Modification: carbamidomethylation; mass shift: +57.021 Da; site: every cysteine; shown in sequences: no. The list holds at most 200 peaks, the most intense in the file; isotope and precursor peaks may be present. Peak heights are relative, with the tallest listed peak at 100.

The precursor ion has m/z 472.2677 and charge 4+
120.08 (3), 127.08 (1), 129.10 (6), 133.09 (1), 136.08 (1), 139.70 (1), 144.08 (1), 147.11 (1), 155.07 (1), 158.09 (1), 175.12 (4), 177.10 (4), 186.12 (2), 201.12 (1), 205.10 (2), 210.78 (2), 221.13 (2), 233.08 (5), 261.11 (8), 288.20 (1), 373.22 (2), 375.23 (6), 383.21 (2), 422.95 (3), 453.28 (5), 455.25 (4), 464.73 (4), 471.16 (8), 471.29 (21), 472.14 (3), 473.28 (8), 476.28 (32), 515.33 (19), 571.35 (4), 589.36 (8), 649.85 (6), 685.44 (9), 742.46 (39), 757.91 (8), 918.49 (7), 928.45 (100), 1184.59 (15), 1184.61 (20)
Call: AGKPVERPFSDILTSIR, strong, 90%
Chemical formula: C84H140N24O25 | Monoisotopic mass: 1885.0421 Da | Mass error: -0.2 ppm | Species: Chlamydomonas reinhardtii
Matched peaks:
ion	m/z
b3-H2O²⁺	120.08
y1-NH3	158.09
y1	175.12
y2	288.20
y3	375.23
b5	453.28
y4	476.28
y5-H2O	571.35
y5	589.36
y13-H2O²⁺	757.91
b11	1184.61

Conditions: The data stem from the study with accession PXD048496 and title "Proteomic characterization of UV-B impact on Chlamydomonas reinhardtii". Source species: Chlamydomonas reinhardtii. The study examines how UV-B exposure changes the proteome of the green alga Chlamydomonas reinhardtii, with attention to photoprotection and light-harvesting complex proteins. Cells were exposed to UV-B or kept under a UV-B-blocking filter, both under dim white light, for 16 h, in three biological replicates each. Experimental condition: material: cells, membrane-enriched pellet; treatment: control (UV-B blocked); time: 16 h; medium: High Salt Medium. Digestion of the proteins employed trypsin. Acquired on Q Exactive HF.